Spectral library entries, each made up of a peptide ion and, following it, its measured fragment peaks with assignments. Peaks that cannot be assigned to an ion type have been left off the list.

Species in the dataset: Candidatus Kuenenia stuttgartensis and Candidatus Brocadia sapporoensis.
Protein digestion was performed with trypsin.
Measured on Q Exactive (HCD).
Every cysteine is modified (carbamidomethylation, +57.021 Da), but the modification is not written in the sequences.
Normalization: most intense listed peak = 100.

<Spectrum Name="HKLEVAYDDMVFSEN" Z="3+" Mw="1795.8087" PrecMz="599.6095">
<mz>120.081 133.061 136.075 244.092 262.103 266.160 349.134 362.101 394.124 508.287 536.258 607.355 678.392 1071.508 1202.549 1301.617</mz>
<ab>100 84 57 28 5 8 5 7 17 7 14 9 10 14 17 7</ab>
<annotation>"imm. F" "y1" "imm. Y" "y2-H2O" "y2" "b2" "y3" "internal DDM" "internal YDD" "b4" "b9++" "b5" "b6" "b9" "b10" "b11"</annotation>
</Spectrum>
Confidence: 0.99

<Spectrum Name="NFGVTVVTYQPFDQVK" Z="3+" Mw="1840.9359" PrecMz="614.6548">
<mz>129.103 130.087 136.076 147.113 234.125 240.135 245.094 258.145 262.120 302.115 319.141 357.213 360.157 367.199 374.241 391.162 418.211 488.216 501.248 587.285 600.320 636.338 733.391 844.425</mz>
<ab>23 21 100 30 40 10 7 8 28 8 23 14 17 11 8 7 7 30 14 14 9 14 80 18</ab>
<annotation>"y1-H2O" "y1-NH3" "imm. Y" "y1" "a2" "internal GVT-H2O" "b2-NH3" "internal GVT" "b2" "b3-NH3" "b3" "y3-NH3" "internal PFD" "y6++" "y3" "internal FDQ" "b4" "internal QPFD" "b5-H2O" "internal PFDQV" "b6-H2O" "y5" "y6" "y7-NH3"</annotation>
</Spectrum>
Confidence: 0.99

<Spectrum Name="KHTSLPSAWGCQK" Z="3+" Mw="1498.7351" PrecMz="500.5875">
<mz>110.072 129.103 130.087 147.113 159.092 257.162 258.145 266.163 275.172 331.143 367.208 435.203 492.225 549.318 567.332 678.305 749.343 836.376</mz>
<ab>67 100 26 46 51 9 22 11 12 10 6 9 42 12 11 30 13 16</ab>
<annotation>"imm. H" "y1-H2O" "y1-NH3" "y1" "imm. W" "y2-H2O" "y2-NH3" "b2" "y2" "y5-NH3++" "b3" "y3" "y4" "b5-H2O" "b5" "y5" "y6" "y7"</annotation>
</Spectrum>
Confidence: 0.99